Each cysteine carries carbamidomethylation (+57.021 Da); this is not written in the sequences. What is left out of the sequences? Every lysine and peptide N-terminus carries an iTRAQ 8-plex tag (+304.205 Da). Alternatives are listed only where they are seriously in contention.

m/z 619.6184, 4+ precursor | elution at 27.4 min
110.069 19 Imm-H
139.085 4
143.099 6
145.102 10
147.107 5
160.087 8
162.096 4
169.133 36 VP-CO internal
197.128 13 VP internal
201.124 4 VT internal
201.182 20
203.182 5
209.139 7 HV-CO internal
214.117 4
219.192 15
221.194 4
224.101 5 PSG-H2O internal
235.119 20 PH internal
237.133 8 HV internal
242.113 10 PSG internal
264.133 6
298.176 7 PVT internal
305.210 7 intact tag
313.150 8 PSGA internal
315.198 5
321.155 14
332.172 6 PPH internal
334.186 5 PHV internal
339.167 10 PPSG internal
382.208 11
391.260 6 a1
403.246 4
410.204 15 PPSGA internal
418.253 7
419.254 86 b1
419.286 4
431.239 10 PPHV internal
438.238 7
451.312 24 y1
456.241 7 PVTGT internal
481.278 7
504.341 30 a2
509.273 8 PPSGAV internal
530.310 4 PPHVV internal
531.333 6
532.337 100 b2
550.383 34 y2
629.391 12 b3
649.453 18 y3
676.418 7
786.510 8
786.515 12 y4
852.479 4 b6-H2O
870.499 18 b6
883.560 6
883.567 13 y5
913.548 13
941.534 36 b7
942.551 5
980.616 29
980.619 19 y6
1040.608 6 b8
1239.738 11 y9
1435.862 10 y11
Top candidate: NLPPSGAVPVTGTPPHVVK
Reliability: very high
Modified residues: only the fixed ones
Calculated monoisotopic mass: 2474.4471 Da
Explained intensity: 74%
From protein: Ras GTPase-activating protein-binding protein 1 (G3bp1, P97855)
Neutral mass: 2474.444 Da

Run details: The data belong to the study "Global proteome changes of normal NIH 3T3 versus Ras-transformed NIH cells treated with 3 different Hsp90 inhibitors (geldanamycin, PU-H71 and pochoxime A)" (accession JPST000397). Material from Mus musculus was analysed. Recorded for this sample: material: cultured fibroblast cells; time: 24 h treatment; medium: DMEM with 10% fetal bovine serum; mixed in run: normal NIH-3T3 and Ras-transformed NIH-3T3 cells treated with vehicle (DMSO), geldanamycin, PU-H71 or pochoxime A. Proteins were digested with trypsin. MS used: TripleTOF 5600.